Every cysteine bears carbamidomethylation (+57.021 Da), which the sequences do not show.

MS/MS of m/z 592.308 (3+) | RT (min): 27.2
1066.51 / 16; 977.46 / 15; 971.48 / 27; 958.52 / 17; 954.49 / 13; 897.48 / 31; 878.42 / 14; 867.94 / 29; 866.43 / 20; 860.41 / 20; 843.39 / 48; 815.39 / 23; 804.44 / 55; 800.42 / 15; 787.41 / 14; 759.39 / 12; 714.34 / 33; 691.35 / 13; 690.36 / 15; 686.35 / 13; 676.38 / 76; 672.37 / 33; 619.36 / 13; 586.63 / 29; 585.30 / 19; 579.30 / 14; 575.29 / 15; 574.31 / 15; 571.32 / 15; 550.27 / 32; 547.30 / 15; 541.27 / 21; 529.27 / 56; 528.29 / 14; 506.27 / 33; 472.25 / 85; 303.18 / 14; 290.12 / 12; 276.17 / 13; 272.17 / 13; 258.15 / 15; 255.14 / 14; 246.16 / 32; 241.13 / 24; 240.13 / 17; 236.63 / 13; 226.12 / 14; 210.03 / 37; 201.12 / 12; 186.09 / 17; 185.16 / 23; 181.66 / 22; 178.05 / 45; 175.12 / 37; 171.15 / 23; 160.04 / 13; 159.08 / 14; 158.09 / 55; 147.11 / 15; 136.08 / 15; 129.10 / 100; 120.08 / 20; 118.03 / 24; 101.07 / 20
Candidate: TRPTEEEKQGLSFPR - 0.99
PTMs: none
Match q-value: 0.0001
Order not fixed by the main ion series: T1-R2, P3-E5, S12-F13
Marked peaks: 101.07 is Q immonium, 120.08 is F immonium, 158.09 is y1-NH3, 175.12 is y1, 241.13 is b2-NH3, 255.14 is y2-NH3, 258.15 is b2, 272.17 is y2, 506.27 is y4, 541.27 is b9-H2O++, 550.27 is b9++, 585.30 is b5, 586.63 is precursor-NH3+++, 619.36 is y5, 676.38 is y6, 686.35 is a6, 714.34 is b6, 759.39 is y13++, 787.41 is y7-NH3, 804.44 is y7, 815.39 is a7, 843.39 is b7, 971.48 is b8

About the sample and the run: Sample species: Mus musculus. The sample: material: keratinocytes; genotype: Cre-inducible TurboID-MAP3K1 transgenic. Protein digestion was performed with trypsin. These are HCD spectra acquired on Orbitrap Eclipse.